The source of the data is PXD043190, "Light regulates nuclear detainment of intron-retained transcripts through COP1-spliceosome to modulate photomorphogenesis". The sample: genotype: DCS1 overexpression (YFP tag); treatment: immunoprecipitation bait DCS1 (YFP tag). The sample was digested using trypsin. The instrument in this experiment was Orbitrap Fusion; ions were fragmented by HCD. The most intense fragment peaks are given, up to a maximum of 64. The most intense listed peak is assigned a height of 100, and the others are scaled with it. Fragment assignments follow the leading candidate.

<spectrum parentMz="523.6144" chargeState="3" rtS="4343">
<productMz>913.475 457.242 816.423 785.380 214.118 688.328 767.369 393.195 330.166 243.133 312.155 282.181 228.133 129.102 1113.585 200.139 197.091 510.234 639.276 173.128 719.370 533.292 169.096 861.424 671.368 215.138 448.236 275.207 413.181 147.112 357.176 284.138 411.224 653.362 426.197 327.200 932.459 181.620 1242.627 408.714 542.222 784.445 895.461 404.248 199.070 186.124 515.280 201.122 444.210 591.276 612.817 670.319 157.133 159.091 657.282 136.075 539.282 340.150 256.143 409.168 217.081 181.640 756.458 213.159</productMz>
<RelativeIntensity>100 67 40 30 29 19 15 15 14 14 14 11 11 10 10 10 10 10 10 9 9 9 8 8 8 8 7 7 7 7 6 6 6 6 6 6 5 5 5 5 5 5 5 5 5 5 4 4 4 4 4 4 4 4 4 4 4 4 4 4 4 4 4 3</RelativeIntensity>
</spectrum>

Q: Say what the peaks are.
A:
mz,ion
147.112,y1 +K
275.207,y2 +K
404.248,y3 +E
533.292,y4 +E
719.370,y5 +W
816.423,y6 +P
408.714,y6²⁺
913.475,y7 +P
457.242,y7²⁺
1113.585,y9 +SL
1242.627,y10 +E
214.118,b2 +VN
327.200,b3 +L
129.102,y1-H2O
515.280,y4-H2O
895.461,y7-H2O
448.236,y7-H2O²⁺
612.817,y10-H2O²⁺
197.091,b2-NH3
186.124,a2
173.128,SL-CO internal
199.070,ES-H2O internal
200.139,NL-CO internal
201.122,SL internal
215.138,LE-CO internal
217.081,ES internal
228.133,NL internal
243.133,LE internal
256.143,PW-CO internal
284.138,PW internal
312.155,LES-H2O internal
330.166,LES internal
357.176,NLE internal
413.181,PWE internal
444.210,NLES internal
510.234,PPWE internal
542.222,PWEE internal
639.276,PPWEE internal
670.319,PWEEK internal
767.369,PPWEEK internal
159.091,imm. W

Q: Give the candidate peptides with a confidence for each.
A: {"VNLESLPPWEEKK": 0.99}

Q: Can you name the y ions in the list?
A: y1, y2, y3, y4, y5, y6, y7, y9 and y10.

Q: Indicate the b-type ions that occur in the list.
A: b2 and b3.

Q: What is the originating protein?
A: Nucleic acid-binding protein (MGN6.19, F4JXC2), residues 218 to 230; number of other genes with the same peptide: 4.